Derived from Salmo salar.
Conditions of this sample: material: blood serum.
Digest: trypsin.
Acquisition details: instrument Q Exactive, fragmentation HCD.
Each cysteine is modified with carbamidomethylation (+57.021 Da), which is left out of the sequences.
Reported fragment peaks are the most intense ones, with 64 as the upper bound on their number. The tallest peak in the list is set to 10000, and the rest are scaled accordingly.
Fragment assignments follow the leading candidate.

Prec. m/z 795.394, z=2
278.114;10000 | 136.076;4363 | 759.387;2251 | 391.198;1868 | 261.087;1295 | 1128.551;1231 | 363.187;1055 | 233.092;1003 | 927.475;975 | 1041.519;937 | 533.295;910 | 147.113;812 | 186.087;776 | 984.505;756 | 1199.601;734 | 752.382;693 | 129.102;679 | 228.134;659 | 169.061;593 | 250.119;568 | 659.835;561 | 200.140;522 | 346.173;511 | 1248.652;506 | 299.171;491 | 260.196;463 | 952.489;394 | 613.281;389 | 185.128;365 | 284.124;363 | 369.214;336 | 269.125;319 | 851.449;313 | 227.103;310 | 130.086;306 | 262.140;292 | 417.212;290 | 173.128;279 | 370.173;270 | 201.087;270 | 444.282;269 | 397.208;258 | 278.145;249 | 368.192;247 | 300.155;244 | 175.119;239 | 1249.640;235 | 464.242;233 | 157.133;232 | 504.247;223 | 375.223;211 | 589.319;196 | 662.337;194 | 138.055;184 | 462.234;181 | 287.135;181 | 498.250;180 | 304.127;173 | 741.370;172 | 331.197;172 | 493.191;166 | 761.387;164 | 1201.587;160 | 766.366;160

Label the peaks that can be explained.
147.113 y1+ +K | 262.140 y2+ +D | 363.187 y3+ +T | 533.295 y5+ +GI | 662.337 y6+ +E | 759.387 y7+ +P | 927.475 y9+ +PA | 464.242 y9++ | 984.505 y10+ +G | 1041.519 y11+ +G | 1128.551 y12+ +S | 1199.601 y13+ +A | 278.114 b2+ +YN | 391.198 b3+ +I | 462.234 b4+ +A | 129.102 y1-H2O+ | 130.086 y1-NH3+ | 741.370 y7-H2O+ | 261.087 b2-NH3+ | 250.119 a2+ | 157.133 int. IA-CO | 185.128 int. IA | 200.140 int. NI-CO | 227.103 int. PE | 228.134 int. NI | 284.124 int. PEG | 299.171 int. NIA | 300.155 int. EGI | 397.208 int. PEGI | 613.281 int. PEGITD | 136.076 imm. Y

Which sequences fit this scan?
{"YNIASGGPAPEGITDK": "99%"}

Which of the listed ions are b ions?
b2, b3 and b4.

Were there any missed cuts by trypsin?
Count: 0.

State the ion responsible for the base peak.
Ion: b2+. m/z: 278.114. Corresponds to the first 2 residues (YN), charge 1+.